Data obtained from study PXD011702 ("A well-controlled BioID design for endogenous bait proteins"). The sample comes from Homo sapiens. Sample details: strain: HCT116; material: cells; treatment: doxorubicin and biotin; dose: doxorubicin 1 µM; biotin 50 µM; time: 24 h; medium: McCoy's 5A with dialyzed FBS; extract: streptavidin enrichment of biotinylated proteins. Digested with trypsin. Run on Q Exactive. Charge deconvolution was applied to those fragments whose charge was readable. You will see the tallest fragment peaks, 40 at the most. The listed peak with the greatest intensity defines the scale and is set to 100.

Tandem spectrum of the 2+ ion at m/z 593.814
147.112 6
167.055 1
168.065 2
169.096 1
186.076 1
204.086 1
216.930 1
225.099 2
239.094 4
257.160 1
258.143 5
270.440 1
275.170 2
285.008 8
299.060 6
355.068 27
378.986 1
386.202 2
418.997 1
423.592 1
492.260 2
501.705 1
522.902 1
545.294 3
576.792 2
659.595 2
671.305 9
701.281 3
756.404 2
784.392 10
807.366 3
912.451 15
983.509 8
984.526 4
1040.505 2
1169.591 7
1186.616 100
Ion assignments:
147.112: y1+ +K
275.170: y2+ +Q
671.305: b6+
784.392: b7+ +L
912.451: b8+ +Q
1040.505: b9+ +Q
257.160: y2-H2O+
258.143: y2-NH3+
386.202: y3-NH3+
1186.616: p+
Leading candidate: RAEENALQQK, probability 0.80
Precursor neutral mass: 1185.613 Da